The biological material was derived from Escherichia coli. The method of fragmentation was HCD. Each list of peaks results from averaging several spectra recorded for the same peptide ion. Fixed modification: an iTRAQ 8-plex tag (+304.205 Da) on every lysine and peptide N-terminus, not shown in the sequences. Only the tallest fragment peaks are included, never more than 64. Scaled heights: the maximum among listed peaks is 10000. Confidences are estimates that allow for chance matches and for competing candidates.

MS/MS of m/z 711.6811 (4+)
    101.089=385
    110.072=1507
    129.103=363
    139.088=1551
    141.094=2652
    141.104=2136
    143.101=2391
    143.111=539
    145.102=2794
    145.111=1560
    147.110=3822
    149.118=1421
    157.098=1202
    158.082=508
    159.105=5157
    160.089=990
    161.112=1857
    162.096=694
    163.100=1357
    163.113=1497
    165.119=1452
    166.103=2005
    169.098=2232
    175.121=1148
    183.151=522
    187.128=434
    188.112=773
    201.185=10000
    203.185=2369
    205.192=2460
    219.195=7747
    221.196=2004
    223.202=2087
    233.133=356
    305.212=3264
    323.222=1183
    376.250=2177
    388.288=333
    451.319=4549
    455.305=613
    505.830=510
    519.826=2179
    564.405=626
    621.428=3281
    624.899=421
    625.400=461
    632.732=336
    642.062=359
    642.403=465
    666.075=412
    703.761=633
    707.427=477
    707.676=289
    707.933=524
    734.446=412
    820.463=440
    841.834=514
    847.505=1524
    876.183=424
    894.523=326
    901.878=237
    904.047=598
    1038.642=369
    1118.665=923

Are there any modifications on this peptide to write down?
None.

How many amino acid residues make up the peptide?
15 amino acid residues.

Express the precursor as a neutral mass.
Neutral mass = 4 × (m/z − 1.00728) = 2842.695 Da.

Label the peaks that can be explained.
305.212 tag ion | 376.250 b1 | 451.319 y1 | 455.305 b3++ | 519.826 b4++ | 564.405 y2 | 621.428 y3 | 624.899 b6++ | 625.400 b6++ isotope | 642.062 b9+++ | 642.403 b9+++ isotope | 703.761 b11+++ | 707.427 prec-NH3++++ | 707.676 prec-NH3++++ isotope | 707.933 prec-NH3++++ 2nd isotope | 894.523 y11-H2O++ | 1038.642 b4 | 1118.665 b5-NH3

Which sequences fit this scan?
ATKEPIKNEANNGLK - very strong, 99%